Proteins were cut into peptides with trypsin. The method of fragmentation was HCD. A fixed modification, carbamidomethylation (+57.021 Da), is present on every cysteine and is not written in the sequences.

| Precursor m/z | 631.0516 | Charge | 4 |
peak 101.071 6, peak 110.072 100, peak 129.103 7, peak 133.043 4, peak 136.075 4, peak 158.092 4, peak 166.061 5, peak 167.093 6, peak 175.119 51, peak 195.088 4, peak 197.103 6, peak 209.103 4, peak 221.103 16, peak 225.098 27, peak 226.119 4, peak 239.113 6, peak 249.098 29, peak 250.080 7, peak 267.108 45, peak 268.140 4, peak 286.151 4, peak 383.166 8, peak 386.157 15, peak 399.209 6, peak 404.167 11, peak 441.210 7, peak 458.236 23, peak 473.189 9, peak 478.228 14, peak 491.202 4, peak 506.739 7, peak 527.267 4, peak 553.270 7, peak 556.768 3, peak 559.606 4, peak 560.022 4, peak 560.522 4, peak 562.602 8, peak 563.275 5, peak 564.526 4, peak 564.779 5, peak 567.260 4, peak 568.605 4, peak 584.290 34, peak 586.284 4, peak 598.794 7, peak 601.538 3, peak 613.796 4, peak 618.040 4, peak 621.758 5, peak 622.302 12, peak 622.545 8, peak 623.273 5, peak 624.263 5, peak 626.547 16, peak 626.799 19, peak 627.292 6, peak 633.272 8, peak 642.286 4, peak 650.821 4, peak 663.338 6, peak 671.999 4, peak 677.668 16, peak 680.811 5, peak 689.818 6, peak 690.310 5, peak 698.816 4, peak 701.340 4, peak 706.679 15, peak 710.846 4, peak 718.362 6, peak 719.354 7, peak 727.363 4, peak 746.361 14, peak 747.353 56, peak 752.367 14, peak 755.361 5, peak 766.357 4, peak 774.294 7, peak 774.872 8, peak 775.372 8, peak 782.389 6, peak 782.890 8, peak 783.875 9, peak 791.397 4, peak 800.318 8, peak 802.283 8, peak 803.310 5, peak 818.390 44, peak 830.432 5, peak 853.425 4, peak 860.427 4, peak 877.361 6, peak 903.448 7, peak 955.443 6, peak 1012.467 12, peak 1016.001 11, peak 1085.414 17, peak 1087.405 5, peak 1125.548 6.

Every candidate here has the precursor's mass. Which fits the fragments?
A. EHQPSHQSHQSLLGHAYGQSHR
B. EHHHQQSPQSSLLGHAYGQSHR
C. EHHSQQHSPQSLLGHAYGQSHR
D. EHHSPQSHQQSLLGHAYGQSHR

Option D, EHHSPQSHQQSLLGHAYGQSHR. Series b and y, matched ions: 22 for A, 22 for B, 26 for C and 28 for D.

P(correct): 0.99
Peak labels: 175.119 -> y1; 399.209 -> y3; 527.267 -> y4; 584.290 -> y5; 747.353 -> y6; 818.390 -> y7; 955.443 -> y8; 478.228 -> y8(2+); 1012.467 -> y9; 506.739 -> y9(2+); 1125.548 -> y10; 563.275 -> y10(2+); 663.338 -> y12(2+); 727.363 -> y13(2+); 791.397 -> y14(2+); 903.448 -> y16(2+); 1016.001 -> y18(2+); 677.668 -> y18(3+); 706.679 -> y19(3+); 752.367 -> y20(3+); 564.526 -> y20(4+); 598.794 -> y21(4+); 267.108 -> b2; 404.167 -> b3; 491.202 -> b4; 642.286 -> b11(2+); 698.816 -> b12(2+); 755.361 -> b13(2+); 783.875 -> b14(2+); 568.605 -> b15(3+); 158.092 -> y1-NH3; 567.260 -> y5-NH3; 718.362 -> y13-H2O(2+); 782.389 -> y14-H2O(2+); 782.890 -> y14-NH3(2+); 249.098 -> b2-H2O; 386.157 -> b3-H2O; 473.189 -> b4-H2O; 633.272 -> b11-H2O(2+); 689.818 -> b12-H2O(2+); 690.310 -> b12-NH3(2+); 746.361 -> b13-H2O(2+); 774.872 -> b14-H2O(2+); 239.113 -> a2; 626.547 -> parent-H2O(4+); 626.799 -> parent-NH3(4+); 167.093 -> internal GH-CO; 195.088 -> internal GH; 197.103 -> internal HS-CO; 209.103 -> internal HA; 225.098 -> internal HS; 226.119 -> internal PQ; 101.071 -> Imm-Q; 110.072 -> Imm-H; 136.075 -> Imm-Y; 564.779 -> y20(4+) iso1; 775.372 -> b14-H2O(2+) iso1